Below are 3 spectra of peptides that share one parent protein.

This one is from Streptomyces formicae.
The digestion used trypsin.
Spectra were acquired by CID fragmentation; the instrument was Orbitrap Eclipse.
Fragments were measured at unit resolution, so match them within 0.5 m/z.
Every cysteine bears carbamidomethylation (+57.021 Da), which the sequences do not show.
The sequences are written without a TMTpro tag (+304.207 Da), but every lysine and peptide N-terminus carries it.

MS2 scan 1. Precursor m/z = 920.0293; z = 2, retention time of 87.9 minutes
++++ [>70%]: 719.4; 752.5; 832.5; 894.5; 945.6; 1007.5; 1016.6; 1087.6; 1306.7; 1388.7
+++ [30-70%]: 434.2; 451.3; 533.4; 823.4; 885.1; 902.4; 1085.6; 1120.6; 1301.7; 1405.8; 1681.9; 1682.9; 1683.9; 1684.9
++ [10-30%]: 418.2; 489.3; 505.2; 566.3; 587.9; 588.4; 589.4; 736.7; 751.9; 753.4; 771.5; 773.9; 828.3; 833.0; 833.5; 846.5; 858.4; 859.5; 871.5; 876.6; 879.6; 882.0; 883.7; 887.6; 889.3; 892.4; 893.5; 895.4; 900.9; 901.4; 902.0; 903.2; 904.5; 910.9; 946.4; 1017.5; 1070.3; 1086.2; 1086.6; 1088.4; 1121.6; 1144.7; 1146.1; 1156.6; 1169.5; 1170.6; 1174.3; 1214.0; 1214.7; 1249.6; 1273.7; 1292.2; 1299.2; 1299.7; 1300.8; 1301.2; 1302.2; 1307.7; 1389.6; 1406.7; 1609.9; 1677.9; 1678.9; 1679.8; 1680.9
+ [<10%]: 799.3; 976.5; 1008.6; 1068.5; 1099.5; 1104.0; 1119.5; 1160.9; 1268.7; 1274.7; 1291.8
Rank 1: EVWLLAAGEDK (confidence 99%)
Peak identities: b1 (434.2), y1 (451.3), a2 (505.2), b2 (533.4), y2 (566.3), b3 (719.4), y4 (752.5), y4 isotope (753.4), y5 (823.4), b4 (832.5), y6 (894.5), y6 isotope (895.4), parent-H2O++ (910.9), b5 (945.6), b5 isotope (946.4), y7 (1007.5), y7 isotope (1008.6), b6 (1016.6), b6 isotope (1017.5), b7 (1087.6), y8 (1120.6), y8 isotope (1121.6), b8 (1144.7), b9 (1273.7), b9 isotope (1274.7), y9 (1306.7), y9 isotope (1307.7), b10 (1388.7), b10 isotope (1389.6), y10 (1405.8), y10 isotope (1406.7)

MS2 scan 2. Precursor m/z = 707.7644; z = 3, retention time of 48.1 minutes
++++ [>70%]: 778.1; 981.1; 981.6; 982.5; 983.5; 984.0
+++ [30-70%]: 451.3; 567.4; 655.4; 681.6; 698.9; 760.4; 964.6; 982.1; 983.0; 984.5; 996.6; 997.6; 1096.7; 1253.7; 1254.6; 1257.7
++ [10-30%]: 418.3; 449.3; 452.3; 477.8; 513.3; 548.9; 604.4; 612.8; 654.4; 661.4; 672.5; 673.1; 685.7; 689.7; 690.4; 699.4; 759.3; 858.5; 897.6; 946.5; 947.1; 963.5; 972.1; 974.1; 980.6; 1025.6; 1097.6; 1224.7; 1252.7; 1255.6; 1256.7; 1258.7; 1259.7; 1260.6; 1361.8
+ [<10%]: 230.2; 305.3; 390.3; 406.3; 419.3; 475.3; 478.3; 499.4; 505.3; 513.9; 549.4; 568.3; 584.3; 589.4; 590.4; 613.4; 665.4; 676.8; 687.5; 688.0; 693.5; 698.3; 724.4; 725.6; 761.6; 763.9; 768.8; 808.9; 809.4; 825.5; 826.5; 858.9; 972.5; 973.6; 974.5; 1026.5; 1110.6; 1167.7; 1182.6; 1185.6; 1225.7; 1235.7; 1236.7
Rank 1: TVVGVHGAPKPPPTR (confidence 99%)
Peak identities: b1 (406.3), b7++ (477.8), b2 (505.3), b8++ (513.3), y7++ (548.9), y5 (567.4), y5 isotope (568.3), y8++ (584.3), b3 (604.4), y9++ (612.8), b4 (661.4), y10++ (681.6), y12++ (759.3), b5 (760.4), b10++ (778.1), y13++ (808.9), b11++ (826.5), y14++ (858.5), b6 (897.6), b14++ (974.1), b8 (1025.6), b8 isotope (1026.5), y7 (1096.7), y7 isotope (1097.6), y8 (1167.7), y9 (1224.7), y9 isotope (1225.7), y10 (1361.8)

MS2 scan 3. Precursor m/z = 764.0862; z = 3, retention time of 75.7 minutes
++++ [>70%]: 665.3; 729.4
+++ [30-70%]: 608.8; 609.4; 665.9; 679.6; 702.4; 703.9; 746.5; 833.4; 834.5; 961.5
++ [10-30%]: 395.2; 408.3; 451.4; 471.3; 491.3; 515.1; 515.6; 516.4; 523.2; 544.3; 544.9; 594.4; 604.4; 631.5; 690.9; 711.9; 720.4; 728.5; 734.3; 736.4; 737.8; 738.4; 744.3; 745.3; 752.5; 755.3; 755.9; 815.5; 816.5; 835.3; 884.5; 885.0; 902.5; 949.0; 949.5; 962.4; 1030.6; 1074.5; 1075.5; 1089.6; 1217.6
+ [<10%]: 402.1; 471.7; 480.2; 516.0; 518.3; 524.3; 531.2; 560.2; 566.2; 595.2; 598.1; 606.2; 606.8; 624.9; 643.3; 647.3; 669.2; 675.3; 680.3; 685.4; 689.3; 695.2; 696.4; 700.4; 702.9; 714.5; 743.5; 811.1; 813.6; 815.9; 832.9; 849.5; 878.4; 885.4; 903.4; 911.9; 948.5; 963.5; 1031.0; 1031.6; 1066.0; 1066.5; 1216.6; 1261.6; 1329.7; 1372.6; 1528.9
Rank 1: AAAIALSGAGEIQAPAAGAYGR (confidence 99%)
Peak identities: y3 (395.2), b3 (518.3), y5 (523.2), y5 isotope (524.3), y6 (594.4), b11++ (608.8), b4 (631.5), y7-H2O (647.3), y7 (665.3), b5 (702.4), b13-H2O++ (720.4), b13++ (729.4), y16++ (738.4), b14-H2O++ (755.9), b15++ (813.6), b6 (815.5), y9 (833.4), y9 isotope (834.5), b17++ (885.0), b7 (902.5), b7 isotope (903.4), b19++ (948.5), y10 (961.5), y10 isotope (962.4), b9 (1030.6), y11 (1074.5), b11 (1216.6), b12 (1329.7), b14 (1528.9)

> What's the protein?
6-phosphogluconolactonase (pgl, A0ABY3WP45).

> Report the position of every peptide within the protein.
TVVGVHGAPKPPPTR (174-188), EVWLLAAGEDK (201-211), AAAIALSGAGEIQAPAAGAYGR (214-235).

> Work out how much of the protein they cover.
Out of 260 residues, 48; that is 18%.